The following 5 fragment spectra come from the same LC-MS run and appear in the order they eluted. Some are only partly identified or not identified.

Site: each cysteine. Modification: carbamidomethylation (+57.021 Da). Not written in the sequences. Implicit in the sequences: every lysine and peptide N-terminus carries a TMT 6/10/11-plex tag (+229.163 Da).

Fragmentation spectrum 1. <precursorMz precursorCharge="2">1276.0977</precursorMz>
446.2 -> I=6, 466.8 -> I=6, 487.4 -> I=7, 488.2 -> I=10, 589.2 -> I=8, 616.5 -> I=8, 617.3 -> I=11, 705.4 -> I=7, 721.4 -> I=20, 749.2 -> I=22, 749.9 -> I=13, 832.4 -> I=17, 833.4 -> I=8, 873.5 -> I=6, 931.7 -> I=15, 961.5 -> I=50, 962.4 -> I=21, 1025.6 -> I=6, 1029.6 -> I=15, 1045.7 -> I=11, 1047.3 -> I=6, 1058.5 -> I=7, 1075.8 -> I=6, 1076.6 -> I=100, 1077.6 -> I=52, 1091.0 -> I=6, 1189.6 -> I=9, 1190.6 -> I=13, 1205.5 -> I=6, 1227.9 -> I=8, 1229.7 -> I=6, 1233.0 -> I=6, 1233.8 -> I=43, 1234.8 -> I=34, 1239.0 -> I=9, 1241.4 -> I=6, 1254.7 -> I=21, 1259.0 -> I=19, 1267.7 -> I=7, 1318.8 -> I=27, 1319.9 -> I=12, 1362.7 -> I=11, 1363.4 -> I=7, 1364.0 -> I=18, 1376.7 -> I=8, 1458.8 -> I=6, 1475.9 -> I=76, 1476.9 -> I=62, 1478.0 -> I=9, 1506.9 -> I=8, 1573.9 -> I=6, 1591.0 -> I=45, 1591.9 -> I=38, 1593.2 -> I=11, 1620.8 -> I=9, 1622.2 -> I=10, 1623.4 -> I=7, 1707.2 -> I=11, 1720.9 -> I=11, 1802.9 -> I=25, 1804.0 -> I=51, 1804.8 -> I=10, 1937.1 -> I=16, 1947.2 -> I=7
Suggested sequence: EETCPDDIEGMNVSQ[Deamidated]GIVTAR (90%)
Formula: C101[13C]4H172N27[15N]O41S2 | Theoretical neutral mass: 2550.1781 Da | Precursor error: +1.1 ppm | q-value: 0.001 | Neutral mass: 2550.181 Da
Ion assignments:
446.2 -> I=6 [y4], 466.8 -> I=6 [?], 487.4 -> I=7 [?], 488.2 -> I=10 [b2], 589.2 -> I=8 [?], 616.5 -> I=8 [y6], 617.3 -> I=11 [y12++], 705.4 -> I=7 [?], 721.4 -> I=20 [a4], 749.2 -> I=22 [b4], 749.9 -> I=13 [?], 832.4 -> I=17 [y8], 833.4 -> I=8 [y8 M+1], 873.5 -> I=6 [?], 931.7 -> I=15 [y9], 961.5 -> I=50 [b6], 962.4 -> I=21 [b6 M+1], 1025.6 -> I=6 [?], 1029.6 -> I=15 [?], 1045.7 -> I=11 [y10], 1047.3 -> I=6 [?], 1058.5 -> I=7 [b7-H2O], 1075.8 -> I=6 [?], 1076.6 -> I=100 [b7], 1077.6 -> I=52 [b7 M+1], 1091.0 -> I=6 [?], 1189.6 -> I=9 [b8], 1190.6 -> I=13 [?], 1205.5 -> I=6 [?], 1227.9 -> I=8 [?], 1229.7 -> I=6 [?], 1233.0 -> I=6 [?], 1233.8 -> I=43 [y12], 1234.8 -> I=34 [y12 M+1], 1239.0 -> I=9 [?], 1241.4 -> I=6 [?], 1254.7 -> I=21 [?], 1259.0 -> I=19 [?], 1267.7 -> I=7 [?], 1318.8 -> I=27 [b9], 1319.9 -> I=12 [b9 M+1], 1362.7 -> I=11 [y13], 1363.4 -> I=7 [?], 1364.0 -> I=18 [?], 1376.7 -> I=8 [?], 1458.8 -> I=6 [y14-NH3], 1475.9 -> I=76 [y14], 1476.9 -> I=62 [y14 M+1], 1478.0 -> I=9 [?], 1506.9 -> I=8 [b11], 1573.9 -> I=6 [y15-NH3], 1591.0 -> I=45 [y15], 1591.9 -> I=38 [y15 M+1], 1593.2 -> I=11 [?], 1620.8 -> I=9 [b12], 1622.2 -> I=10 [?], 1623.4 -> I=7 [?], 1707.2 -> I=11 [?], 1720.9 -> I=11 [?], 1802.9 -> I=25 [y17], 1804.0 -> I=51 [?], 1804.8 -> I=10 [?], 1937.1 -> I=16 [?], 1947.2 -> I=7 [?]

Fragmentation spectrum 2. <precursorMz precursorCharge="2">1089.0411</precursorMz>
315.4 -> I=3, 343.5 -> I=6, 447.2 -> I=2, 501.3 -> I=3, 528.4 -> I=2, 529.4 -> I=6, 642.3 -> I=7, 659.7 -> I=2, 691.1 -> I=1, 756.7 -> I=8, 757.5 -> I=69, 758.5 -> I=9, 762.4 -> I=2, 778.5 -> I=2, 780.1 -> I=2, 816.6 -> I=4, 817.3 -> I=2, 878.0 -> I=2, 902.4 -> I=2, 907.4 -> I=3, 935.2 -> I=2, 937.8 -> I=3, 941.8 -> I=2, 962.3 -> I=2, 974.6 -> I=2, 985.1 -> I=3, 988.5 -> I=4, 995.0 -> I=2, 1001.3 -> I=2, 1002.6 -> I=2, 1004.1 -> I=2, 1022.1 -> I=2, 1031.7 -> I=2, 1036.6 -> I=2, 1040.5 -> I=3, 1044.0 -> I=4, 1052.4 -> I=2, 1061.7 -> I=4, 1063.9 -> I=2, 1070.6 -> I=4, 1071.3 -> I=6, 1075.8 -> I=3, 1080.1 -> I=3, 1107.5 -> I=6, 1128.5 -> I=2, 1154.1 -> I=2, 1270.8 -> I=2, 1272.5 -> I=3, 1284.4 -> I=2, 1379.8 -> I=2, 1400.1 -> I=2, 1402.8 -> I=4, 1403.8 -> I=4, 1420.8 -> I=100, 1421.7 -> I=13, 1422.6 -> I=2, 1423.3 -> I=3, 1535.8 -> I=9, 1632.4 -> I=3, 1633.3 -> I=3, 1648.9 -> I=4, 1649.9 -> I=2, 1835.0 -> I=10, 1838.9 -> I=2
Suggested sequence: IWLDPSEAQ[Deamidated]EISMANSR (99%)
Formula: C91[13C]4H150N23[15N]O32S | Theoretical neutral mass: 2176.0673 Da | Precursor error: +0.1 ppm | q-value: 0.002 | Neutral mass: 2176.068 Da
Ion assignments:
315.4 -> I=3 [a1], 343.5 -> I=6 [b1], 447.2 -> I=2 [?], 501.3 -> I=3 [a2], 528.4 -> I=2 [?], 529.4 -> I=6 [b2], 642.3 -> I=7 [?], 659.7 -> I=2 [?], 691.1 -> I=1 [?], 756.7 -> I=8 [?], 757.5 -> I=69 [b4], 758.5 -> I=9 [b4 M+1], 762.4 -> I=2 [?], 778.5 -> I=2 [y7], 780.1 -> I=2 [?], 816.6 -> I=4 [?], 817.3 -> I=2 [?], 878.0 -> I=2 [?], 902.4 -> I=2 [?], 907.4 -> I=3 [y8], 935.2 -> I=2 [?], 937.8 -> I=3 [?], 941.8 -> I=2 [?], 962.3 -> I=2 [?], 974.6 -> I=2 [?], 985.1 -> I=3 [?], 988.5 -> I=4 [?], 995.0 -> I=2 [?], 1001.3 -> I=2 [?], 1002.6 -> I=2 [?], 1004.1 -> I=2 [?], 1022.1 -> I=2 [?], 1031.7 -> I=2 [?], 1036.6 -> I=2 [y9], 1040.5 -> I=3 [?], 1044.0 -> I=4 [?], 1052.4 -> I=2 [?], 1061.7 -> I=4 [?], 1063.9 -> I=2 [?], 1070.6 -> I=4 [b7], 1071.3 -> I=6 [?], 1075.8 -> I=3 [?], 1080.1 -> I=3 [p-H2O++], 1107.5 -> I=6 [y10], 1128.5 -> I=2 [?], 1154.1 -> I=2 [?], 1270.8 -> I=2 [b9], 1272.5 -> I=3 [?], 1284.4 -> I=2 [?], 1379.8 -> I=2 [?], 1400.1 -> I=2 [?], 1402.8 -> I=4 [y13-H2O], 1403.8 -> I=4 [?], 1420.8 -> I=100 [y13], 1421.7 -> I=13 [y13 M+1], 1422.6 -> I=2 [?], 1423.3 -> I=3 [?], 1535.8 -> I=9 [y14], 1632.4 -> I=3 [?], 1633.3 -> I=3 [?], 1648.9 -> I=4 [y15], 1649.9 -> I=2 [y15 M+1], 1835.0 -> I=10 [y16], 1838.9 -> I=2 [?]

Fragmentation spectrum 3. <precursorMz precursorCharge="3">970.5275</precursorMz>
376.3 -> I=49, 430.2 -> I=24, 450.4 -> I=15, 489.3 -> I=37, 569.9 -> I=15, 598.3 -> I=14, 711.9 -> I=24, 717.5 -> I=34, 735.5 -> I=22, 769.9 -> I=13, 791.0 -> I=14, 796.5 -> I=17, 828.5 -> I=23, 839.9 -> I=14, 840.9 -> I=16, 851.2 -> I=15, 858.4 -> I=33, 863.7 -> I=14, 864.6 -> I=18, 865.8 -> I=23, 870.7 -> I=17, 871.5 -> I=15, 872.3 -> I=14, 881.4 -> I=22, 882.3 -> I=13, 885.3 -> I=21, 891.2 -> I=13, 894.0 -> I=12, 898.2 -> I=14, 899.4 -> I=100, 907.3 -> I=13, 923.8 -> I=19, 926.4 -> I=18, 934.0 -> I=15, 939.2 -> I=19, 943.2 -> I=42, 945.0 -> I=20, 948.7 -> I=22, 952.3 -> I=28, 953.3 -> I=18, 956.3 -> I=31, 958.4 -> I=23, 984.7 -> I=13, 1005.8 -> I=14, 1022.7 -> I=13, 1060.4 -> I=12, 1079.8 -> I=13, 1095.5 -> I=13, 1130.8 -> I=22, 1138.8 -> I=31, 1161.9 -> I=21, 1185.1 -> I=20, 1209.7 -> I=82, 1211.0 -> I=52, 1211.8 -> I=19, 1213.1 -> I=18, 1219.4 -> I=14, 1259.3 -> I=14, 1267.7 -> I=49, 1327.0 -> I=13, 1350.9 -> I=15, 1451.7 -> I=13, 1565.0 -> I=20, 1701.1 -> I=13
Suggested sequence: EAPATEAAPAAPMNEVTALQEVLK (90%)
Formula: C122[13C]8H215N29[15N]2O41S | Theoretical neutral mass: 2908.5622 Da | Precursor error: -0.5 ppm | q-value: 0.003 | Neutral mass: 2908.561 Da | Specificity: one end was not made by the enzyme
Ion assignments:
376.3 -> I=49 [y1], 430.2 -> I=24 [b2], 450.4 -> I=15 [?], 489.3 -> I=37 [y2], 569.9 -> I=15 [?], 598.3 -> I=14 [b4], 711.9 -> I=24 [?], 717.5 -> I=34 [y4], 735.5 -> I=22 [?], 769.9 -> I=13 [?], 791.0 -> I=14 [?], 796.5 -> I=17 [?], 828.5 -> I=23 [b6], 839.9 -> I=14 [?], 840.9 -> I=16 [b15++], 851.2 -> I=15 [y13++], 858.4 -> I=33 [?], 863.7 -> I=14 [?], 864.6 -> I=18 [?], 865.8 -> I=23 [?], 870.7 -> I=17 [?], 871.5 -> I=15 [?], 872.3 -> I=14 [?], 881.4 -> I=22 [b7-H2O or b16-H2O++], 882.3 -> I=13 [?], 885.3 -> I=21 [?], 891.2 -> I=13 [?], 894.0 -> I=12 [?], 898.2 -> I=14 [?], 899.4 -> I=100 [b7], 907.3 -> I=13 [?], 923.8 -> I=19 [?], 926.4 -> I=18 [?], 934.0 -> I=15 [?], 939.2 -> I=19 [?], 943.2 -> I=42 [?], 945.0 -> I=20 [?], 948.7 -> I=22 [?], 952.3 -> I=28 [?], 953.3 -> I=18 [?], 956.3 -> I=31 [?], 958.4 -> I=23 [y6], 984.7 -> I=13 [?], 1005.8 -> I=14 [?], 1022.7 -> I=13 [?], 1060.4 -> I=12 [?], 1079.8 -> I=13 [?], 1095.5 -> I=13 [?], 1130.8 -> I=22 [y8], 1138.8 -> I=31 [b10], 1161.9 -> I=21 [b21++], 1185.1 -> I=20 [?], 1209.7 -> I=82 [b11], 1211.0 -> I=52 [b22++], 1211.8 -> I=19 [?], 1213.1 -> I=18 [?], 1219.4 -> I=14 [?], 1259.3 -> I=14 [?], 1267.7 -> I=49 [b23++], 1327.0 -> I=13 [?], 1350.9 -> I=15 [?], 1451.7 -> I=13 [?], 1565.0 -> I=20 [?], 1701.1 -> I=13 [y13]

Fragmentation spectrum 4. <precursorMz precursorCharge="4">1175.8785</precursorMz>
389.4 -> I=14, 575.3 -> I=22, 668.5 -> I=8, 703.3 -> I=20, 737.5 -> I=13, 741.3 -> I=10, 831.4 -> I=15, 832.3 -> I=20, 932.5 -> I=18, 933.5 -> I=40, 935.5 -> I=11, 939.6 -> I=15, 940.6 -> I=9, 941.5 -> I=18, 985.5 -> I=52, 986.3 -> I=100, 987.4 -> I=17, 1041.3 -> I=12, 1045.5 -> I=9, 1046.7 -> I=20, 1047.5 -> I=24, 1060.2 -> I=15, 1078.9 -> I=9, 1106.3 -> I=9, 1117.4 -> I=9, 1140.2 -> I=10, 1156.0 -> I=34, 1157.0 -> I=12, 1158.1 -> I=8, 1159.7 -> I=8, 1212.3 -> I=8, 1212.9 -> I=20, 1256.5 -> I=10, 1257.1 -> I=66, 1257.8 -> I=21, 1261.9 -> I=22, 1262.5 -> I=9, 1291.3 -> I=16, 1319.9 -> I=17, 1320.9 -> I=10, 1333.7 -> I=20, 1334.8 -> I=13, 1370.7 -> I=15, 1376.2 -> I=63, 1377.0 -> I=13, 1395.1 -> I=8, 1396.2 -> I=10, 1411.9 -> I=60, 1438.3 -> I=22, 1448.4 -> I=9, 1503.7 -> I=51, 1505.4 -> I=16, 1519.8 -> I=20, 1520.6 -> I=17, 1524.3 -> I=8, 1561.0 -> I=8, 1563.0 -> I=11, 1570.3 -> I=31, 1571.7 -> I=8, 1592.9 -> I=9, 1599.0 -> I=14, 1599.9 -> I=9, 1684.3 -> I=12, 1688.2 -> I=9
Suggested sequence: APILITTPMVQSMKPGSVIVDLASETGGNCQLTQQGETIR via the M+1 peak (60%); else APILITTPMVQSMKPGSVIVDLASETGGN[Deamidated]CQLTQQGETIR (15%); else APILITTPMVQ[Deamidated]SMKPGSVIVDLASETGGNCQLTQQGETIR (5%); else something unlisted (20%)
Neutral mass: 4699.485 Da (M+1 peak)
Ion assignments (top candidate):
389.4 -> I=14 [y3], 575.3 -> I=22 [y5], 668.5 -> I=8 [?], 703.3 -> I=20 [y6], 737.5 -> I=13 [b5], 741.3 -> I=10 [?], 831.4 -> I=15 [y7], 832.3 -> I=20 [?], 932.5 -> I=18 [y8], 933.5 -> I=40 [?], 935.5 -> I=11 [?], 939.6 -> I=15 [b7], 940.6 -> I=9 [b7 M+1], 941.5 -> I=18 [?], 985.5 -> I=52 [b14++], 986.3 -> I=100 [?], 987.4 -> I=17 [?], 1041.3 -> I=12 [?], 1045.5 -> I=9 [y9], 1046.7 -> I=20 [?], 1047.5 -> I=24 [?], 1060.2 -> I=15 [?], 1078.9 -> I=9 [?], 1106.3 -> I=9 [b17++], 1117.4 -> I=9 [?], 1140.2 -> I=10 [?], 1156.0 -> I=34 [b18++], 1157.0 -> I=12 [?], 1158.1 -> I=8 [?], 1159.7 -> I=8 [?], 1212.3 -> I=8 [b19++], 1212.9 -> I=20 [?], 1256.5 -> I=10 [?], 1257.1 -> I=66 [?], 1257.8 -> I=21 [?], 1261.9 -> I=22 [b20++], 1262.5 -> I=9 [?], 1291.3 -> I=16 [?], 1319.9 -> I=17 [?], 1320.9 -> I=10 [?], 1333.7 -> I=20 [y11], 1334.8 -> I=13 [y11 M+1], 1370.7 -> I=15 [?], 1376.2 -> I=63 [b22++], 1377.0 -> I=13 [?], 1395.1 -> I=8 [b11], 1396.2 -> I=10 [?], 1411.9 -> I=60 [?], 1438.3 -> I=22 [?], 1448.4 -> I=9 [?], 1503.7 -> I=51 [?], 1505.4 -> I=16 [?], 1519.8 -> I=20 [b25++], 1520.6 -> I=17 [?], 1524.3 -> I=8 [?], 1561.0 -> I=8 [b26-H2O++], 1563.0 -> I=11 [?], 1570.3 -> I=31 [b26++], 1571.7 -> I=8 [?], 1592.9 -> I=9 [?], 1599.0 -> I=14 [?], 1599.9 -> I=9 [?], 1684.3 -> I=12 [b29++], 1688.2 -> I=9 [?]

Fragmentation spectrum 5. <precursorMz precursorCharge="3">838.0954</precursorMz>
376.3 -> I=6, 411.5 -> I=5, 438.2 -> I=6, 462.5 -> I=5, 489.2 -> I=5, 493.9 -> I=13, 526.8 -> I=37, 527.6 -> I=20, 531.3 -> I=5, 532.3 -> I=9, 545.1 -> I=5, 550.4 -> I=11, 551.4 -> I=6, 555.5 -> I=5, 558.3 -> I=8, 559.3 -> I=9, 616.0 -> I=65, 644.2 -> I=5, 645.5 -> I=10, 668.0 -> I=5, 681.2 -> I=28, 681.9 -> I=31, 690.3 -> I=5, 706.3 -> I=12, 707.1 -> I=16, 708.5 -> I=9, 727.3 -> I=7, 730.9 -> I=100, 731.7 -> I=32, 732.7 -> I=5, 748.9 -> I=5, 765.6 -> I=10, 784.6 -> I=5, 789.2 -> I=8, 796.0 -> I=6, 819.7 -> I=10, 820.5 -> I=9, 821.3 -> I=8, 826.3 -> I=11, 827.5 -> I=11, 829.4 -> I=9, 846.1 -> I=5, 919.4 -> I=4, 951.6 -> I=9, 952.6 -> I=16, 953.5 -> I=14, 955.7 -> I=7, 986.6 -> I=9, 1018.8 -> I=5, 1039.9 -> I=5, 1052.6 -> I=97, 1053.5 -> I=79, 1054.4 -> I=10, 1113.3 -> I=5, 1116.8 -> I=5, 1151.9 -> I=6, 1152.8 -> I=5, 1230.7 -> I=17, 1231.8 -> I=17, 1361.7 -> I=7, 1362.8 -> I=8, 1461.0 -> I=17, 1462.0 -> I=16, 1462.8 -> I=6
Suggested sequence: VLIMDNAEDMVPEYLN[Deamidated]FIR (85%); else something unlisted (15%)
Formula: C110[13C]4H179N24[15N]O34S2 | Theoretical neutral mass: 2511.2592 Da | Precursor error: +2.0 ppm | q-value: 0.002 | Neutral mass: 2511.264 Da
Ion assignments:
376.3 -> I=6 [?], 411.5 -> I=5 [?], 438.2 -> I=6 [?], 462.5 -> I=5 [?], 489.2 -> I=5 [?], 493.9 -> I=13 [b7++], 526.8 -> I=37 [y8++], 527.6 -> I=20 [?], 531.3 -> I=5 [?], 532.3 -> I=9 [y4-H2O], 545.1 -> I=5 [?], 550.4 -> I=11 [y4], 551.4 -> I=6 [?], 555.5 -> I=5 [b3], 558.3 -> I=8 [?], 559.3 -> I=9 [?], 616.0 -> I=65 [b9++], 644.2 -> I=5 [?], 645.5 -> I=10 [y5-H2O], 668.0 -> I=5 [?], 681.2 -> I=28 [b10++], 681.9 -> I=31 [?], 690.3 -> I=5 [?], 706.3 -> I=12 [?], 707.1 -> I=16 [?], 708.5 -> I=9 [?], 727.3 -> I=7 [?], 730.9 -> I=100 [b11++], 731.7 -> I=32 [?], 732.7 -> I=5 [?], 748.9 -> I=5 [?], 765.6 -> I=10 [?], 784.6 -> I=5 [?], 789.2 -> I=8 [?], 796.0 -> I=6 [?], 819.7 -> I=10 [?], 820.5 -> I=9 [?], 821.3 -> I=8 [?], 826.3 -> I=11 [?], 827.5 -> I=11 [?], 829.4 -> I=9 [?], 846.1 -> I=5 [?], 919.4 -> I=4 [?], 951.6 -> I=9 [?], 952.6 -> I=16 [?], 953.5 -> I=14 [?], 955.7 -> I=7 [?], 986.6 -> I=9 [b7], 1018.8 -> I=5 [?], 1039.9 -> I=5 [?], 1052.6 -> I=97 [y8], 1053.5 -> I=79 [y8 M+1], 1054.4 -> I=10 [?], 1113.3 -> I=5 [?], 1116.8 -> I=5 [?], 1151.9 -> I=6 [?], 1152.8 -> I=5 [?], 1230.7 -> I=17 [b9], 1231.8 -> I=17 [b9 M+1], 1361.7 -> I=7 [b10], 1362.8 -> I=8 [?], 1461.0 -> I=17 [?], 1462.0 -> I=16 [?], 1462.8 -> I=6 [?]

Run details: Sampled organism(s): Paratrimastix pyriformis. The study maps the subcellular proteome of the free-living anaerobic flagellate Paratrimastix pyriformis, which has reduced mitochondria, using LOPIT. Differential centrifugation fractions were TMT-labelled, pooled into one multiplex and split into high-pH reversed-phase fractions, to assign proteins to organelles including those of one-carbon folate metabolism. Recorded for this sample: material: cells; tmt channels: differential centrifugation subcellular fractions (LOPIT). Digestion was done with trypsin. For these measurements the instrument was Orbitrap Fusion and fragmentation was done by CID. The fragment scans are low resolution (about ±0.5 m/z).